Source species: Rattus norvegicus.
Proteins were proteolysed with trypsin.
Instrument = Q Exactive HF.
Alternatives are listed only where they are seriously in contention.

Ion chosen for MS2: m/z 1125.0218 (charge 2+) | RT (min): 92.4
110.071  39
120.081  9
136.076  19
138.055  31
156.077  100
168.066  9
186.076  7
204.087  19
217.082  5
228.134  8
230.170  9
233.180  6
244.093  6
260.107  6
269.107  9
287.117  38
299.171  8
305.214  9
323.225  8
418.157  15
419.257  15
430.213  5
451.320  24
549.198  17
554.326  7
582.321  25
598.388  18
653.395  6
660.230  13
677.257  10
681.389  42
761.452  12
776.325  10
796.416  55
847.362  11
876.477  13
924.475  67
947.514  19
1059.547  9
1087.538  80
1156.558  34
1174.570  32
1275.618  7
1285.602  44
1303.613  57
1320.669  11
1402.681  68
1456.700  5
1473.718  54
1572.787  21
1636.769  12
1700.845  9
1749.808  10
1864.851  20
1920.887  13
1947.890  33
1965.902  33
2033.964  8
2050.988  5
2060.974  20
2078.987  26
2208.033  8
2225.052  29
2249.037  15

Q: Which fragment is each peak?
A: [(156.077, "y1 +H"), (287.117, "y2 +M"), (418.157, "y3 +M"), (549.198, "y4 +M"), (677.257, "y5 +Q"), (776.325, "y6 +V"), (847.362, "y7 +A"), (419.257, "b1 +[+304.2071]-N"), (582.321, "b2 +Y"), (681.389, "b3 +V"), (796.416, "b4 +D"), (924.475, "b5 +Q"), (1087.538, "b6 +Y"), (1174.570, "b7 +S"), (1303.613, "b8 +E"), (1402.681, "b9 +V"), (1473.718, "b10 +A"), (1572.787, "b11 +V"), (1700.845, "b12 +Q"), (269.107, "y2-H2O"), (660.230, "y5-NH3"), (1156.558, "b7-H2O"), (1285.602, "b8-H2O"), (1456.700, "b10-NH3"), (554.326, "a2"), (653.395, "a3"), (1059.547, "a6"), (1275.618, "a8"), (2249.037, "p"), (217.082, "SE internal"), (228.134, "VQ internal"), (244.093, "DQ internal"), (260.107, "QM internal"), (299.171, "AVQ internal"), (430.213, "AVQM internal"), (110.071, "H immonium"), (136.076, "Y immonium"), (305.214, "intact tag")]

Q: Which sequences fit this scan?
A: [+304.2071]-NYVDQYSEVAVQMMMH (99%)